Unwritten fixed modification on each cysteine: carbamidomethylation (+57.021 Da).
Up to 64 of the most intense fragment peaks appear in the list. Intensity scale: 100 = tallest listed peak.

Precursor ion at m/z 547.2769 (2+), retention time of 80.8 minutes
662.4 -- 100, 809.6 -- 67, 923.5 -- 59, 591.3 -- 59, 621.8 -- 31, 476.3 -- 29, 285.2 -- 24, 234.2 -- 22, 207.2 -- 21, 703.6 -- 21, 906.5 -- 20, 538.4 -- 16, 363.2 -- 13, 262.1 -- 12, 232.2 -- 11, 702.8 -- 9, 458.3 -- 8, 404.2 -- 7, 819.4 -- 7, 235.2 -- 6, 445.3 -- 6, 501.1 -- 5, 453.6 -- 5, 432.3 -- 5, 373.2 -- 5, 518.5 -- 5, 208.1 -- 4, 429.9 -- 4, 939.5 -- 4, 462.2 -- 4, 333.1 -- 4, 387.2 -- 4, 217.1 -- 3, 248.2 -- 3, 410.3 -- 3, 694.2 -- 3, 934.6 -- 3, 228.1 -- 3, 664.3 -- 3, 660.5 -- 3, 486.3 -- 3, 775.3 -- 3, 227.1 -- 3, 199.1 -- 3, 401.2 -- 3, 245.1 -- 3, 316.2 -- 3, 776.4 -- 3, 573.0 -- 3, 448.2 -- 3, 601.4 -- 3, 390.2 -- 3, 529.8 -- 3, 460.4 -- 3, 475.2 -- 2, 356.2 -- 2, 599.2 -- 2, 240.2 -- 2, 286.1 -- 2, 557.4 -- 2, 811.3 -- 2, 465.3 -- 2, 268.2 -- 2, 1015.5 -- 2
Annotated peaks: y2 +GR = 232.2, y3 +M = 363.2, y4 +L = 476.3, y5 +D = 591.3, y6 +A = 662.4, y7 +F = 809.6, y8 +N = 923.5, b3 +GLN = 285.2, b4 +F = 432.3, y4-H2O = 458.3, y8-NH3 = 906.5, b3-NH3 = 268.2, b5-NH3 = 486.3, a4 = 404.2, precursor-H2O++ = 538.4
Call: GLNFADLMGR
ID confidence: confident
Mods: none
Monoisotopic mass: 1092.5386 Da
Mass error: +0.6 ppm
Explained intensity: 62%
Backbone bonds with an ion: 7 of 9
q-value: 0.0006
From protein: Synaptic vesicle membrane protein VAT-1 homolog (Vat1, Q62465)
Order not shown by the fragments: G1-L2, G9-R10

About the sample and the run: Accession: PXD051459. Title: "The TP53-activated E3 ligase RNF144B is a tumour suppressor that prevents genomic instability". The specimen is from Mus musculus. The sample: material: oncogene-expressing (E1A, HRas G12V) mouse embryonic fibroblasts; genotype: Rnf144b knockdown (shRNA); medium: DMEM with 10% FBS. The peptides come from proteins digested with trypsin. Data were collected with HCD fragmentation on Orbitrap Eclipse. Expect fragment mass errors of up to 0.5 m/z.